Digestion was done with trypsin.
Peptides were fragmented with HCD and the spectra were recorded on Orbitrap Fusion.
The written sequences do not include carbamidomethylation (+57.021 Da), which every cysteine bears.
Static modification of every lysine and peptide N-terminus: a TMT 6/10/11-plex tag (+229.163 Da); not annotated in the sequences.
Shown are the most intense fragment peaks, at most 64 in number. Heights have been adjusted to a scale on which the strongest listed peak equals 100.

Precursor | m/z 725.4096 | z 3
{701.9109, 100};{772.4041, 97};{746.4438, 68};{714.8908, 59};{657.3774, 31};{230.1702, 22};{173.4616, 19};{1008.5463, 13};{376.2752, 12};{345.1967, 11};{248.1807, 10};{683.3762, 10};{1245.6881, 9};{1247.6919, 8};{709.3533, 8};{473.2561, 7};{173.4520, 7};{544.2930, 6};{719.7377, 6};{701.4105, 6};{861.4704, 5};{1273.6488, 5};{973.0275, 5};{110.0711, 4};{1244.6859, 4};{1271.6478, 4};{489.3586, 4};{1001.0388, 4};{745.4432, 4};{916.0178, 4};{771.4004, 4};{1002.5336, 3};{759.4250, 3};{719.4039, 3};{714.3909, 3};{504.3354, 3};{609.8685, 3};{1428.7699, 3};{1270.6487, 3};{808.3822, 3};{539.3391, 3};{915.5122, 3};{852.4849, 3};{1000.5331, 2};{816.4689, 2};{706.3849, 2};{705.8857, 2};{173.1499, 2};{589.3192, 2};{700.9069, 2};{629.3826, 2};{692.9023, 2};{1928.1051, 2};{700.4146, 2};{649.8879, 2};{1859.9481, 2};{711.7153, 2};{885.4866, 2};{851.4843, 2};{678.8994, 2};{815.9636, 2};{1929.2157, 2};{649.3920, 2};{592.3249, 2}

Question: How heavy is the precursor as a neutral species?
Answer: The neutral mass is 2173.207 Da, from (m/z − 1.00728) × 3.

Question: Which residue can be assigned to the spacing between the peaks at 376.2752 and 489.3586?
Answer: The difference is 113.0834, which corresponds to leucine or isoleucine (L/I), residue mass 113.0841.

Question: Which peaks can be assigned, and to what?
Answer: {"y1": 376.28, "y2": 489.36, "y3": 649.39, "y4": 746.44, "y5": 861.47, "y6(2+)": 609.87, "y8(2+)": 701.91, "y9(2+)": 759.43, "y10(2+)": 815.96, "y11(2+)": 851.48, "y12(2+)": 915.51, "b1": 345.20, "b2": 473.26, "b3": 544.29, "b4": 657.38, "b5": 772.40, "b9": 1428.77, "b9(2+)": 714.89, "y8-H2O(2+)": 692.90, "b9-H2O(2+)": 705.89, "a4": 629.38, "p-H2O(3+)": 719.40, "p-NH3(3+)": 719.74, "cleaved tag": 230.17, "b9-H2O(2+)+i": 706.38, "y10(2+)+i": 816.47, "y12(2+)+i": 916.02}

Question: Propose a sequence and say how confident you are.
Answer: {"DQALDPSKDPCLK": "almost certain"}